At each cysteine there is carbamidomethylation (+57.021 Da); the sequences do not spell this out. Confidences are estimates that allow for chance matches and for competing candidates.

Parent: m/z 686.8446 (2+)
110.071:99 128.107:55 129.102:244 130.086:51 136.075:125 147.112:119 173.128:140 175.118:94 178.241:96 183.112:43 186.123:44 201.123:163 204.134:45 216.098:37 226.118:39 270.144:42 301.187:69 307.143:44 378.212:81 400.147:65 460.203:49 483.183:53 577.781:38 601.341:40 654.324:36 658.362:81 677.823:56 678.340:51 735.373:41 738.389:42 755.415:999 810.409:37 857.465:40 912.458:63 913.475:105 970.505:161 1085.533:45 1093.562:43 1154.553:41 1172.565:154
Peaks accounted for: y1 +R 175.118 | y6 601.341 | y7 +G 658.362 | y8 +P 755.415 | y8++ 378.212 | y11 +GGT 970.505 | y12 +D 1085.533 | y13 +S 1172.565 | b2 +VT 201.123 | b5 +SDG 460.203 | y8-NH3 738.389 | y13-H2O 1154.553 | y13-H2O++ 577.781 | b2-H2O 183.112 | b3-H2O 270.144 | a2 173.128 | internal GGT 216.098
First choice: VTSDGGTPGGGAQIR [firm]
Molecular formula: C55H93N19O22
Precursor error: +0.3 ppm
Intensity explained: 58%
Cleavages seen: 8 of 14
Measured neutral mass: 1371.675 Da
Residues whose order the peaks leave open: V1-T2, G6-T7, G10-I14

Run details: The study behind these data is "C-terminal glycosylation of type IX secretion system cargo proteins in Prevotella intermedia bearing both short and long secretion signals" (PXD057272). The analysed material came from Prevotella intermedia ATCC 25611 = DSM 20706. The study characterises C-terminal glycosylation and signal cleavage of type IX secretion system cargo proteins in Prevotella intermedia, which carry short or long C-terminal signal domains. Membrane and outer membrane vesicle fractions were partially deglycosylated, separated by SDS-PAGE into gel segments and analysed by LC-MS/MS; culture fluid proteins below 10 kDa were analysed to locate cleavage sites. Recorded for this sample: strain: ATCC 25611; medium: brain-heart infusion and tryptic soy broth with hemin, vitamin K and cysteine; time: 24 h growth. Digested with trypsin. The instrument used was Orbitrap Fusion Lumos.